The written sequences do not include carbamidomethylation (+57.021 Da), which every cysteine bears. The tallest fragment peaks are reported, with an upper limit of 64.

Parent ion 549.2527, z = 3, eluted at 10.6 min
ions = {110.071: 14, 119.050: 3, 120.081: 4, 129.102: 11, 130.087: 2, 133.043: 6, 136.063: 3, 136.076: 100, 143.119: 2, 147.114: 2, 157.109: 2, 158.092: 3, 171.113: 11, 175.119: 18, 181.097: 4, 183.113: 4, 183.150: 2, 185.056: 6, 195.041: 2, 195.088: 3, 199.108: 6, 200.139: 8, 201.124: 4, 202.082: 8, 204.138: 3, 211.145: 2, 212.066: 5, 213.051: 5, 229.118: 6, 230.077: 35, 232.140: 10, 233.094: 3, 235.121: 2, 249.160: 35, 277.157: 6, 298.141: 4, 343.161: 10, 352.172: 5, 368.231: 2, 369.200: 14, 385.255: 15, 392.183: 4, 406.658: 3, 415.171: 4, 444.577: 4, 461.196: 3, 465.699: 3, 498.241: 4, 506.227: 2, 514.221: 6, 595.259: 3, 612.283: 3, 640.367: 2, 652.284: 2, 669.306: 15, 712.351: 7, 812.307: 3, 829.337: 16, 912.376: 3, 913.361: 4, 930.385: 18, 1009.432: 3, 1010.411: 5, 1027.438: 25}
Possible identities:
* YLDNLPTCGNEHGR | high, 99%
Modified residues: only the fixed ones | Chemical formula: C68H104N22O24S | Calculated mass: 1644.7315 Da | Explained intensity: 81% | Backbone bonds with an ion: 12 of 13 | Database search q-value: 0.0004 | Order not shown by the fragments: Y1-L2
Fragment assignments: imm H at 110.07, imm C(cam) at 133.04, imm Y at 136.08, y1-H2O at 157.11, y1-NH3 at 158.09, internal PT-CO at 171.11, y1 at 175.12, internal PT-H2O at 181.10, internal LP-CO at 183.15, internal HG at 195.09, internal PT at 199.11, internal LD-CO at 201.12, internal DN-CO at 202.08, internal LP at 211.15, internal LD at 229.12, internal DN at 230.08, y2 at 232.14, a2 at 249.16, b2 at 277.16, internal LDN at 343.16, y3-NH3 at 352.17, y3 at 369.20, b3 at 392.18, y7-NH3 2+ at 406.66, y7 2+ at 415.17, y8 2+ at 465.70, y4 at 498.24, b4 at 506.23, y9 2+ at 514.22, y5-NH3 at 595.26, y5 at 612.28, y6-NH3 at 652.28, y6 at 669.31, y7-NH3 at 812.31, y7 at 829.34, y8-H2O at 912.38, y8-NH3 at 913.36, y8 at 930.39, y9-H2O at 1009.43, y9-NH3 at 1010.41, y9 at 1027.44

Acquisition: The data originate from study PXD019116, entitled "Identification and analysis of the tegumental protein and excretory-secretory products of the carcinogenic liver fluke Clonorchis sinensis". Organisms in this study: Rattus norvegicus and Clonorchis sinensis. Proteins in urea lysis buffer were acetone precipitated, reduced, alkylated and trypsin digested, then desalted on Strata X SPE. NanoLC (EASY-nLC 1000, C18) coupled to an LTQ Orbitrap Elite, data-dependent top-20 HCD. Conditions of this sample: time: adult stage. The proteins were cleaved with trypsin. Recorded on LTQ Orbitrap Elite.